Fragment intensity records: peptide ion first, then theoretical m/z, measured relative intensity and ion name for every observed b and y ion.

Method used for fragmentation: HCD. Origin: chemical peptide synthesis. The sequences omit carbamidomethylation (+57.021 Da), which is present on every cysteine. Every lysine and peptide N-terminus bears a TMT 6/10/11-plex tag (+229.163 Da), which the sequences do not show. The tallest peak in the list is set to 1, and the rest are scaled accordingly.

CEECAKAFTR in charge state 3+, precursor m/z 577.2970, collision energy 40
(175.12, 1.00) y1+
(276.17, 0.10) y2+
(390.20, 0.20) b1+
(423.24, 0.09) y3+
(426.27, 0.04) y5++
(461.79, 0.04) y6++
(494.27, 0.17) y4+
(519.24, 0.26) b2+
(541.80, 0.22) y7++
(606.32, 0.18) y8++
(618.81, 0.69) b6++
(648.29, 0.36) b3+
(654.33, 0.49) b7++
(670.85, 0.19) y9++
(727.86, 0.20) b8++
(808.32, 0.17) b4+
(851.53, 0.03) y5+
(879.35, 0.14) b5+
(922.57, 0.03) y6+
(1082.60, 0.05) y7+
(1211.64, 0.06) y8+

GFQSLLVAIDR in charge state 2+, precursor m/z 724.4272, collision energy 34
(175.12, 1.00) y1+
(287.19, 0.12) b1+
(290.15, 0.07) y2+
(434.26, 0.13) b2+
(474.27, 0.09) y4+
(562.32, 0.14) b3+
(573.34, 0.10) y5+
(649.35, 0.15) b4+
(686.42, 0.11) y6+
(762.43, 0.30) b5+
(799.50, 0.05) y7+
(875.52, 0.51) b6+
(886.54, 0.12) y8+
(974.59, 0.26) b7+
(1014.59, 0.09) y9+
(1045.62, 0.22) b8+
(1158.71, 0.09) b9+
(1161.66, 0.06) y10+
(1273.74, 0.34) b10+

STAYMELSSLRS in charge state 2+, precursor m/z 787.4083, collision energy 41
(262.15, 0.09) y2+
(317.20, 0.35) b1+
(375.24, 0.13) y3+
(418.25, 0.21) b2+
(489.29, 0.55) b3+
(652.35, 0.98) b4+
(662.38, 0.26) y6+
(734.89, 0.11) b11++
(783.39, 0.71) b5+
(912.43, 1.00) b6+
(922.47, 0.14) y8+
(1025.52, 0.25) b7+
(1085.53, 0.15) y9+
(1156.57, 0.14) y10+
(1257.61, 0.23) y11+

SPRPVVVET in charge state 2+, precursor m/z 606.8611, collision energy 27
(120.07, 0.06) y1+
(249.11, 0.05) y2+
(317.20, 0.15) b1+
(348.18, 0.02) y3+
(383.74, 0.04) b5++
(433.28, 0.11) b6++
(482.81, 0.22) b7++
(547.33, 1.00) b8++
(570.36, 0.09) b3+
(643.37, 0.04) y6+
(865.55, 0.09) b6+
(896.52, 0.18) y8+
(964.61, 0.13) b7+
(1093.66, 0.06) b8+